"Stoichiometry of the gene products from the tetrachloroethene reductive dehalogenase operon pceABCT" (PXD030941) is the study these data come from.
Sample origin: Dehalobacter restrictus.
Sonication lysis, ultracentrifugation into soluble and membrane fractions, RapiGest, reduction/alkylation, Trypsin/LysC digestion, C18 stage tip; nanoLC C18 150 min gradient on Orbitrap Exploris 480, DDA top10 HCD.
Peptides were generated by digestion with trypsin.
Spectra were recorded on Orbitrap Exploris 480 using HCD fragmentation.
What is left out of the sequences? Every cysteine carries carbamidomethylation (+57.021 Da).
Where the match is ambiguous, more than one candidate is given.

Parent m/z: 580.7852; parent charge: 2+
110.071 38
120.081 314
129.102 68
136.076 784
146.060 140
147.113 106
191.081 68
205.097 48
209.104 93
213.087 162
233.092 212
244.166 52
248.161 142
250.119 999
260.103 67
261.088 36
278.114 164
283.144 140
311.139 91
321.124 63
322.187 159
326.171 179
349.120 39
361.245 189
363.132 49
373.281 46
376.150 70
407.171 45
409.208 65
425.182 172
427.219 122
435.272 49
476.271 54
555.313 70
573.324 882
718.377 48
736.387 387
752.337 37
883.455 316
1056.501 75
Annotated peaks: {"147.113": "y1 +K", "248.161": "y2 +T", "361.245": "y3 +L", "476.271": "y4 +D", "573.324": "y5 +P", "736.387": "y6 +Y", "883.455": "y7 +F", "278.114": "b2 +NY", "425.182": "b3 +F", "129.102": "y1-H2O", "555.313": "y5-H2O", "718.377": "y6-H2O", "260.103": "b2-H2O", "261.088": "b2-NH3", "407.171": "b3-H2O", "250.119": "a2", "213.087": "internal PD", "283.144": "internal YF-CO", "311.139": "internal YF", "326.171": "internal PDL", "376.150": "internal YPD", "427.219": "internal PDLT", "120.081": "immonium F", "136.076": "immonium Y"}
Peptide: NYFYPDLTK [99%]
Modifications: none
Monoisotopic mass: 1159.5550 Da
Intensity explained: 82%
Bond coverage: 7 of 8
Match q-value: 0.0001
Residues the ladder does not order: N1-Y2